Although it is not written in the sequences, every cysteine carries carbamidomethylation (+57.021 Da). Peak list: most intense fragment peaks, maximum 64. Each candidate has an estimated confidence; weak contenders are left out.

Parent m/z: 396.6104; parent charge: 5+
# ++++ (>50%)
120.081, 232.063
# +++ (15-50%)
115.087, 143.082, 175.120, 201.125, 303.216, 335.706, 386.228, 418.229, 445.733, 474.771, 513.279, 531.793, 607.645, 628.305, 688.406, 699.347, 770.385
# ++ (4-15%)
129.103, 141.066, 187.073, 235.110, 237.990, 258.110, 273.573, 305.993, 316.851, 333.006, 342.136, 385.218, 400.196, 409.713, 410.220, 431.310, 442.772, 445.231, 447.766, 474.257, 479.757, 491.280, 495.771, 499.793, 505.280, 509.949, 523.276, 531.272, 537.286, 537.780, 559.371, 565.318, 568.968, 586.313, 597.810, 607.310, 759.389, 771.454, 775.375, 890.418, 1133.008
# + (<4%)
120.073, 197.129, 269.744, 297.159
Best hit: AADLRQDFNLM[Oxidation]EQKKR (secure)
Molecular formula: C83H139N27O27S; Mass error: +5.1 ppm; Protein's organism: Homo sapiens; Stretches of unproven order: L4-D7, M11-E12
Peak annotations:
mz,ion
120.081,imm. F
175.120,y1
115.087,a2
418.229,y6++
513.279,int(DLRQ)
143.082,b2
770.385,b7
335.706,y5-H2O++
474.771,y7++
386.228,y6-CH4SO++
531.793,y8++
303.216,y2
499.793,y8-CH4SO++
431.310,y3
258.110,b3
559.371,y4
523.276,y8-NH3++
442.772,y7-CH4SO++
187.073,int(AD)
400.196,int(RQD)
409.713,y6-NH3++
771.454,y6-CH4SO
316.851,y7+++

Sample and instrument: Derived from Homo sapiens. Protein cleavage by trypsin. Fragmentation was done with HCD.